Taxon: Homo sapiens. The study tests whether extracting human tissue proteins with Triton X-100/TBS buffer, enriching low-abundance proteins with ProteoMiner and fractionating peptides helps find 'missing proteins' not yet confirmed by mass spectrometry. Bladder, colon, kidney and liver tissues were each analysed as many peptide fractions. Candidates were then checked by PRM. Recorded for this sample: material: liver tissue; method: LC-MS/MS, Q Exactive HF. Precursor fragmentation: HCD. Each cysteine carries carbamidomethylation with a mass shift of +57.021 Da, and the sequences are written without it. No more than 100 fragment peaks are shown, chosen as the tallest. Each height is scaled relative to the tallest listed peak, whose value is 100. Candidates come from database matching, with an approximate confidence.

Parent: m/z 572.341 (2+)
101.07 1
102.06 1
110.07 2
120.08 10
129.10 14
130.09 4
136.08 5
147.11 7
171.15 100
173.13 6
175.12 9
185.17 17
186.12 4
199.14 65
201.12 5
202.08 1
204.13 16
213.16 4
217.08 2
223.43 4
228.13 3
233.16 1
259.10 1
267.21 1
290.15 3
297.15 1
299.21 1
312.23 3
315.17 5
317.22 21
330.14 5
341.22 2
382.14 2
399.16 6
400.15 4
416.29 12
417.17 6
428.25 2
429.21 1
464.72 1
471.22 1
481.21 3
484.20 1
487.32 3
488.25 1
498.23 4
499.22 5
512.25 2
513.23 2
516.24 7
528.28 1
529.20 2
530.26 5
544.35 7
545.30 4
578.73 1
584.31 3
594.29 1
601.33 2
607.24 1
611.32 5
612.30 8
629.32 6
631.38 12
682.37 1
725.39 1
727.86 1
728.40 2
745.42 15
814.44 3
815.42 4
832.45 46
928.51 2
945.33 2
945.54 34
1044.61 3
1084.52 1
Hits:
1. VVISNSGAVLGK [0.99]
Modifications: none | Share of listed intensity explained: 76% | From protein: Beta-ureidopropionase (UPB1, Q9UBR1) | Species: Homo sapiens | Measured neutral mass: 1142.667 Da | Order taken from the database: none
Peak labels: 147.11 y1, 204.13 y2, 317.22 y3, 416.29 y4, 487.32 y5, 544.35 y6, 631.38 y7, 745.42 y8, 832.45 y9, 945.54 y10, 1044.61 y11, 199.14 b2, 312.23 b3, 728.40 b8, 129.10 y1-H2O, 130.09 y1-NH3, 186.12 y2-H2O, 299.21 y3-H2O, 814.44 y9-H2O, 815.42 y9-NH3, 928.51 y10-NH3, 171.15 a2, 173.13 IS-CO internal, 185.17 VI-CO internal, 201.12 IS internal, 202.08 SN internal, 213.16 VI internal, 228.13 GAV internal, 259.10 NSG internal, 297.15 ISN-H2O internal, 315.17 ISN internal, 330.14 NSGA internal, 341.22 GAVL internal